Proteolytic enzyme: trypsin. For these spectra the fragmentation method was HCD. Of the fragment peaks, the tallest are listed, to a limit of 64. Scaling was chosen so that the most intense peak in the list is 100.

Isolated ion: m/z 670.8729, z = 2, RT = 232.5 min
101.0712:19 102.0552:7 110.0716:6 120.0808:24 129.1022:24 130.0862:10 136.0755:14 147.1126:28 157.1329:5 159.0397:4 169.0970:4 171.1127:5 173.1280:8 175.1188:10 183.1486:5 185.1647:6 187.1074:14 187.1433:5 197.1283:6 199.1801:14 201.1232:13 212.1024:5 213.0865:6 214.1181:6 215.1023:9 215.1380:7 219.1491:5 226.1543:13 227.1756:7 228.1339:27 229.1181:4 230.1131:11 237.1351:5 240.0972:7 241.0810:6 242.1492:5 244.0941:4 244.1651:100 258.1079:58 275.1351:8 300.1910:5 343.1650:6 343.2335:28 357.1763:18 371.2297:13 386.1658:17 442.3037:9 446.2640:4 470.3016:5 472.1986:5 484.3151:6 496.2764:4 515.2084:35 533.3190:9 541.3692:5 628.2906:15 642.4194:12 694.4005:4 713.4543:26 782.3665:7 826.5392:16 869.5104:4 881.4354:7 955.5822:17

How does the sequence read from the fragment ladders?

For precursor m/z 670.8729 and charge 2+: neutral mass 1339.731 Da.

y ions: C-terminus first, starting mass water plus a proton (19.018):
y1 147.1126: +128.0948 = K
y2 244.1651: +97.0525 = P
y3 343.2335: +99.0684 = V
y4 442.3037: +99.0702 = V
y5 541.3692: +99.0655 = V
y6 642.4194: +101.0502 = T
y7 713.4543: +71.0349 = A
y8 826.5392: +113.0849 = L/I
y9 955.5822: +129.0430 = E
Step from the final y ion to the whole peptide (MH+): 385.16 = a stretch that the mass alone does not identify

Reading from the N-terminal end, the b series starts at a proton (1.007):
b1 159.0397: +158.0324 = D with the terminal +43.01
b2 258.1079: +99.0682 = V
b3 386.1658: +128.0579 = Q
b4 515.2084: +129.0426 = E
b5 628.2906: +113.0822 = L/I

The sequence assigned to this spectrum is (+43.01)-DVQEIATVVVPK, and its computed mass is 1339.735 Da. The steps do not tell L from I, so the letters chosen there are not shown by the ladders.

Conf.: 99%
Peak assignments: 101.0712 (Imm-Q); 102.0552 (Imm-E); 129.1022 (y1-H2O); 130.0862 (y1-NH3); 147.1126 (y1); 159.0397 (b1); 173.1280 (int(TV-CO)); 197.1283 (int(VP)); 201.1232 (int(TV)); 226.1543 (y2-H2O); 228.1339 (int(VQ)); 230.1131 (a2); 240.0972 (b2-H2O); 244.1651 (y2); 258.1079 (b2); 300.1910 (int(TVV)); 343.2335 (y3); 357.1763 (int(VQE)); 371.2297 (int(ATVV)); 386.1658 (b3); 442.3037 (y4); 515.2084 (b4); 533.3190 (y10-H2O²⁺); 541.3692 (y5); 628.2906 (b5); 642.4194 (y6); 713.4543 (y7); 782.3665 (b7-H2O); 826.5392 (y8); 881.4354 (b8-H2O); 955.5822 (y9)